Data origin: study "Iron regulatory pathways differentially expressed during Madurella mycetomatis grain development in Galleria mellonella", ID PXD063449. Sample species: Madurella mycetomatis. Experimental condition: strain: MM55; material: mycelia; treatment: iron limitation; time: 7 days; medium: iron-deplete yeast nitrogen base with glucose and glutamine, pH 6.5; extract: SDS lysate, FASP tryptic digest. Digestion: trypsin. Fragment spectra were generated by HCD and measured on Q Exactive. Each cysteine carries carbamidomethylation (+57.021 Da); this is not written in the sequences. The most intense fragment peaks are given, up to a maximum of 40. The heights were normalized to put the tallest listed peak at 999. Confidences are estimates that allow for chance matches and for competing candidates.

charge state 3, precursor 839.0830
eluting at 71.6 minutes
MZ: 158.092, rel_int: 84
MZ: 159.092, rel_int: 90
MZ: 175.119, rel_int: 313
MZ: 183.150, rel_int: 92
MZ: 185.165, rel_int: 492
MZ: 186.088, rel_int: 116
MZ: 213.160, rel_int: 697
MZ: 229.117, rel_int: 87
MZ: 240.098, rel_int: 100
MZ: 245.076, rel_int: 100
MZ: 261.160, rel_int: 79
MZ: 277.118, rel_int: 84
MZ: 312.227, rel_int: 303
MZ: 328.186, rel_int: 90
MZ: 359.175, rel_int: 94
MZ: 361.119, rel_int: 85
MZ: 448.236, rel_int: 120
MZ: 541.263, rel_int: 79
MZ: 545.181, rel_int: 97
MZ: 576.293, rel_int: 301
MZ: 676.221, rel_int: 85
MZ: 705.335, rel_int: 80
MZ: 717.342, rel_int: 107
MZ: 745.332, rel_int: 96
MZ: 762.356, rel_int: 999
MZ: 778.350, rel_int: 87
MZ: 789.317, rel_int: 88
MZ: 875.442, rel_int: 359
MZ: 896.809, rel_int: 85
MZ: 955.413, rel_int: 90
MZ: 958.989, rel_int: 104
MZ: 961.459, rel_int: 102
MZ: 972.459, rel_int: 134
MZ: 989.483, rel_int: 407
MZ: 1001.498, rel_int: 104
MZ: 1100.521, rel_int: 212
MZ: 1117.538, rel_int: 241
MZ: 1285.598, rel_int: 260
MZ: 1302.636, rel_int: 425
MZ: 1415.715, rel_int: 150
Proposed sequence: VLVIDEADNMLGQQNLGEQCLR [near certain]
PTMs: only the fixed ones
Elemental formula: C104H175N31O37S2
Theoretical neutral mass: 2514.2207 Da
Cleavages seen: 11 of 21
From protein: RNA helicase (MMYC01_209672, A0A175VR00)
Organism: Madurella mycetomatis
Measured neutral mass: 2514.227 Da
Order taken from the database: V1-L2, I4-M10, L11-Q13, C20-L21
Peak annotations: 175.12 y1, 448.24 y3, 576.29 y4, 705.34 y5, 762.36 y6, 875.44 y7, 989.48 y8, 1117.54 y9, 1415.72 y12, 213.16 b2, 312.23 b3, 1100.52 b10, 158.09 y1-NH3, 745.33 y6-NH3, 972.46 y8-NH3, 1285.60 y11-NH3, 185.17 a2, 186.09 int(GQ), 229.12 int(ID), 245.08 int(DE), 328.19 int(VID), 359.18 int(NML), 361.12 int(DNM)